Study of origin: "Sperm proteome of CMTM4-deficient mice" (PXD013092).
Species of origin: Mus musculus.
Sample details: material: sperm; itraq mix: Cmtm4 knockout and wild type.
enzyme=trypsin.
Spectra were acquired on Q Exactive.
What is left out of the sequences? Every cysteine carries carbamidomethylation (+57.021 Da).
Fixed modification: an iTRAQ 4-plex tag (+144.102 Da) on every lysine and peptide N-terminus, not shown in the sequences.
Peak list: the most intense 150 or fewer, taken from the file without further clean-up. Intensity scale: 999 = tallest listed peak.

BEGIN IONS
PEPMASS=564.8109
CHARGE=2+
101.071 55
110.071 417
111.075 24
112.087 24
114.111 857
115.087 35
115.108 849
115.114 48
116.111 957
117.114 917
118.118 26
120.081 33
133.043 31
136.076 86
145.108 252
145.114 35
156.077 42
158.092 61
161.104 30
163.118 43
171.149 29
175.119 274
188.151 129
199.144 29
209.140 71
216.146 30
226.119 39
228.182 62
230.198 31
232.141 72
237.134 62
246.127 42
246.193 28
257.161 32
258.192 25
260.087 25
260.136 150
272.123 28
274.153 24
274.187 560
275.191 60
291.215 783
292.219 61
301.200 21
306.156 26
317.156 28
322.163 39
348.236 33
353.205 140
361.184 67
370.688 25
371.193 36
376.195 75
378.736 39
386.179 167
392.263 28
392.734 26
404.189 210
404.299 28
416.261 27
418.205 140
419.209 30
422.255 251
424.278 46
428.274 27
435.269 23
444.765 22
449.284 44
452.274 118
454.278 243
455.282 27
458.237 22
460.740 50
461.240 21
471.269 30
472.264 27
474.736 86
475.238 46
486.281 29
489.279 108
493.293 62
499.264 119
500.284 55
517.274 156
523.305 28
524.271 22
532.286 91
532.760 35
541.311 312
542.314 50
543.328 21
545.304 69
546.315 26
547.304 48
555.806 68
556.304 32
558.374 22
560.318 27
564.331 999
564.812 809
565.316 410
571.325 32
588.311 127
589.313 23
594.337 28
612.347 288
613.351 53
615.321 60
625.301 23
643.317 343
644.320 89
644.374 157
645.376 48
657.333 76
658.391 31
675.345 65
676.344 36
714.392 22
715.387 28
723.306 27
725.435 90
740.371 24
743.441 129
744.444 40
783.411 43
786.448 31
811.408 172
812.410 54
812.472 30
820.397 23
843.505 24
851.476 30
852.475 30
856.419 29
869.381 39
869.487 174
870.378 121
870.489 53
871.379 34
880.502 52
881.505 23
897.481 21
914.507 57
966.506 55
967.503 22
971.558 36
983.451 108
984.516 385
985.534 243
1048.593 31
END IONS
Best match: DGSLASYK
Estimated confidence: 0.99
Molecular formula: C44[13C]6H81N11[15N]2O16 | Monoisotopic mass: 1127.6066 Da | Intensity explained: 57% | Bond coverage: 7 of 7 | From protein: Dynein axonemal heavy chain 2 (Dnah2, P0C6F1) | Position in protein: 4118-4125 | Stretches of unproven order: none
Fragment ions: 116.111 = tag reporter; 117.114 = tag reporter; 114.111 = tag reporter; 115.108 = tag reporter; 564.812 = parent++; 291.215 = y1+; 274.187 = y1-NH3+; 565.316 = parent++ isotope; 541.311 = y3+; 612.347 = y4+; 145.108 = whole tag; 454.278 = y2+; 404.189 = b3+; 869.487 = y7+; 386.179 = b3-H2O+; 517.274 = b4+; 260.136 = b1+; 588.311 = b5+; 499.264 = b4-H2O+; 489.279 = a4+; 725.435 = y5+; 136.076 = Y immonium; 657.333 = b6-H2O+; 376.195 = a3+; 232.141 = a1+; 555.806 = parent-H2O++; 675.345 = b6+; 292.219 = y1+ isotope; 275.191 = y1-NH3+ isotope; 870.489 = y7+ isotope; 613.351 = y4+ isotope; 542.314 = y3+ isotope; 115.114 = tag reporter; 676.344 = b6+ isotope; 556.304 = parent-H2O++ isotope; 851.476 = y7-H2O+; 812.472 = y6+; 852.475 = y7-H2O+ isotope; 317.156 = b2+; 594.337 = y4-H2O+; 523.305 = y3-H2O+; 455.282 = y2+ isotope; 560.318 = a5+; 118.118 = tag reporter isotope; 589.313 = b5+ isotope; 820.397 = b7-H2O+